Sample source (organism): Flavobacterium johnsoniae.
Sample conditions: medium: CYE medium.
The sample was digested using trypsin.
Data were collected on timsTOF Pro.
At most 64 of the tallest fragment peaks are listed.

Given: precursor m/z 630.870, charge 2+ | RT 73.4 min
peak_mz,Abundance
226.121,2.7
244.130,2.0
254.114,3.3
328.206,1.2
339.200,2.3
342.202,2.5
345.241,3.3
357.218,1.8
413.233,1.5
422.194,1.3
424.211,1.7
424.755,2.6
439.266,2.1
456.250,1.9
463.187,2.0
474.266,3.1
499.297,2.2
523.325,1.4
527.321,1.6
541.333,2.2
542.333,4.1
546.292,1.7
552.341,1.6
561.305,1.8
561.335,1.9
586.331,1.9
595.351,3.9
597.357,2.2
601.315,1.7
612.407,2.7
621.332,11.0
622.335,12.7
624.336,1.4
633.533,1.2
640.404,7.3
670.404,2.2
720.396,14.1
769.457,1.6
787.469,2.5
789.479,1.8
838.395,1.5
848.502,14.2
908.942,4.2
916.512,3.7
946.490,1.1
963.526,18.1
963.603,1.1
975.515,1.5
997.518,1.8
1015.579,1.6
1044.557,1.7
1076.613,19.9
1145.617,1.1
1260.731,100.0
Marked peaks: 474.266 y4 | 621.332 y5 +F | 720.396 y6 +V | 848.502 y7 +K | 424.755 y7^2+ | 963.526 y8 +D | 1076.613 y9 +L | 595.351 y10^2+ +L | 413.233 b4 | 541.333 b5 +K | 640.404 b6 +V | 787.469 b7 +F | 916.512 b8 +E | 456.250 y4-18 | 946.490 y8-17 | 523.325 b5-18 | 769.457 b7-18 | 612.407 a6 | 1260.731 prec | 342.202 internal-LLD
Likeliest peptide: ALLDKVFELGR
Est. probability: 0.99
Modifications: none
Chemical formula: C58H97N15O16
Share of listed intensity explained: 73%
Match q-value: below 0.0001
Source protein: GTP cyclohydrolase (SAMN05444388_105167, A0A1M5NY42)
Position in protein: 103-113
Residues the ladder does not order: L9-R11